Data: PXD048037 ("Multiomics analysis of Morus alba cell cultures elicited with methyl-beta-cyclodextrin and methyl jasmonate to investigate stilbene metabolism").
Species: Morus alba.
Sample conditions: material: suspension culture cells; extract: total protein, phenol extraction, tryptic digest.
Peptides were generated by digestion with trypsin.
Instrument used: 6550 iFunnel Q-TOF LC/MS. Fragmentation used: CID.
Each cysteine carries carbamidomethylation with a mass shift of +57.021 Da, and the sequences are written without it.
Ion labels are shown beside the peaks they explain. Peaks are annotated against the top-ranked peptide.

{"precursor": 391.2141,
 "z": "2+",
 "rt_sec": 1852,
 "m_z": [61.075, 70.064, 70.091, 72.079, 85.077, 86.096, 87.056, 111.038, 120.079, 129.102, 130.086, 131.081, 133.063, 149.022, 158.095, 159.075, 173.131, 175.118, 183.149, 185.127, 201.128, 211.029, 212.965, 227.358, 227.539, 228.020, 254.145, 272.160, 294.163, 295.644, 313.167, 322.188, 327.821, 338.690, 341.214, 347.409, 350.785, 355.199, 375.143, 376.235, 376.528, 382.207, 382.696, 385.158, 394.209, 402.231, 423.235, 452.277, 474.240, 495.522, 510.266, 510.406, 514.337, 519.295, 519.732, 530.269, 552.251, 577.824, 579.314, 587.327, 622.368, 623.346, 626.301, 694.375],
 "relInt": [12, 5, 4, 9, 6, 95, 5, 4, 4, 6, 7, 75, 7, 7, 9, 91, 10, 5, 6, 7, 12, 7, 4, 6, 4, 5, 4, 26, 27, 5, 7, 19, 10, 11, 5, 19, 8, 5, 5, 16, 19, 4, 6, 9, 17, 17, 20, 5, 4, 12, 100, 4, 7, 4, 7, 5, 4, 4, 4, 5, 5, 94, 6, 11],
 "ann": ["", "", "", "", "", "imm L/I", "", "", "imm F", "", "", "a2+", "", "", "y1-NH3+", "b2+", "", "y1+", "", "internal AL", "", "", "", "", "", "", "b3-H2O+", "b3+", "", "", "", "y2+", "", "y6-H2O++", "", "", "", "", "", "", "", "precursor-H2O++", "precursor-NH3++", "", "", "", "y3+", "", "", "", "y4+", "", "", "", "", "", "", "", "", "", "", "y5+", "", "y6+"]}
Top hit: SALSTFR [99%]
Modifications: none; Monoisotopic mass: 780.4130 Da; Error: +0.8 ppm; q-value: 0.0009; Source protein: Uncharacterized protein (L484_013791, W9QQG0); Observed mass: 780.414 Da; Residues whose order the peaks leave open: none